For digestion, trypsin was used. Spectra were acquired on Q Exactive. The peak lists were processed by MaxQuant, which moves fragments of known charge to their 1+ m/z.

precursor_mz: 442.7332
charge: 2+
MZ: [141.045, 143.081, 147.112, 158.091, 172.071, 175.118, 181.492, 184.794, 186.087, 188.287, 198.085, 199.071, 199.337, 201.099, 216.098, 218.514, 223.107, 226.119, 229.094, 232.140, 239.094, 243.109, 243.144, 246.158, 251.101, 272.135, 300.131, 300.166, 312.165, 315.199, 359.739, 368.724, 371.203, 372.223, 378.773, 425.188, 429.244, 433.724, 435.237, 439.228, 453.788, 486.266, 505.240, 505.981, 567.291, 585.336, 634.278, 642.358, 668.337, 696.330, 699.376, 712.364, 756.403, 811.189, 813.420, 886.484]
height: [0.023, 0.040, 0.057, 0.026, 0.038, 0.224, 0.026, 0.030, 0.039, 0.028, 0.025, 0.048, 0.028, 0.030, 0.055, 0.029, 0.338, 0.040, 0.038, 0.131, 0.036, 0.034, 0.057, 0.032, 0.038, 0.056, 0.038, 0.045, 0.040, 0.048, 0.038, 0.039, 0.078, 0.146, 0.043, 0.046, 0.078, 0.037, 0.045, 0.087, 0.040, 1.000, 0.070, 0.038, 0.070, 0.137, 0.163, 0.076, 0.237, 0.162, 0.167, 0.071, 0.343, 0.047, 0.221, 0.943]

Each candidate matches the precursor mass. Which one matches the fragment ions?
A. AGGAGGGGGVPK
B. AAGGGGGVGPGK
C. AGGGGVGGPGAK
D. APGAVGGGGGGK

Which one? C, AGGGGVGGPGAK. Matched b and y ions per candidate: 5 for A, 3 for B, 12 for C and 4 for D.

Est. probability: 0.99
Matched peaks: 147.11 -> y1+, 158.09 -> a3+, 172.07 -> internal GGG, 186.09 -> b3+, 226.12 -> internal PGA, 229.09 -> internal GGGG, 243.11 -> b4+, 272.14 -> a5+, 300.13 -> b5+, 372.22 -> y4+, 429.24 -> y5+, 433.72 -> p-H2O++, 486.27 -> y6+, 585.34 -> y7+, 642.36 -> y8+, 699.38 -> y9+, 756.40 -> y10+, 813.42 -> y11+